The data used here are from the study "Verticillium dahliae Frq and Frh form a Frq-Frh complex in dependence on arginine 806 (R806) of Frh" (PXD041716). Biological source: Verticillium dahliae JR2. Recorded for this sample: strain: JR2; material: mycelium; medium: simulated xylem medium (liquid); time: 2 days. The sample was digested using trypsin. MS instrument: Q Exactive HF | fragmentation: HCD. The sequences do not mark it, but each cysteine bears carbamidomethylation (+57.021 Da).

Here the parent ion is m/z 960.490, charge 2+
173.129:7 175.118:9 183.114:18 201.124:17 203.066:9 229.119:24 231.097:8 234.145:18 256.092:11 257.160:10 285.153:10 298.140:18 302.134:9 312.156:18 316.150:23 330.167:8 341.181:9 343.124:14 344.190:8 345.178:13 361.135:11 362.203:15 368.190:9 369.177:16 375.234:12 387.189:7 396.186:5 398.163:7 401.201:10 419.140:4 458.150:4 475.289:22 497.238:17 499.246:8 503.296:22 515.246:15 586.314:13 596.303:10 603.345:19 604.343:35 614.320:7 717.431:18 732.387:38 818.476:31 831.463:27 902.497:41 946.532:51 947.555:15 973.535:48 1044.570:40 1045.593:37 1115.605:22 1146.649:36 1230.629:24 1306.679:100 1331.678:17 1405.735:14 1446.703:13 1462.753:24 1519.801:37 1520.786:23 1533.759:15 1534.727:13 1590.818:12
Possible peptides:
#1 VTEAGGVCTVQTLTGATVR 0.99
Mods: only the fixed ones
Calculated monoisotopic mass: 1918.9782 Da
Intensity explained: 49%
Backbone bonds with an ion: 15 of 18
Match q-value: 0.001
Precursor neutral mass: 1918.965 Da
Peptide ends: one end was not made by the enzyme
Matched peaks: y1 (175.118), y3 (375.234), y5 (503.296), y6 (604.343), y7 (717.431), y8 (818.476), y9 (946.532), y10 (1045.593), y11 (1146.649), y12 (1306.679), y13 (1405.735), y14 (1462.753), y15 (1519.801), y16 (1590.818), b2 (201.124), b3 (330.167), b4 (401.201), b6 (515.246), b7 (614.320), y2-NH3 (257.160), b2-H2O (183.114), b3-H2O (312.156), b6-H2O (497.238), b7-H2O (596.303), a2 (173.129), int TE (231.097), int AGGV (285.153), int TEA (302.134)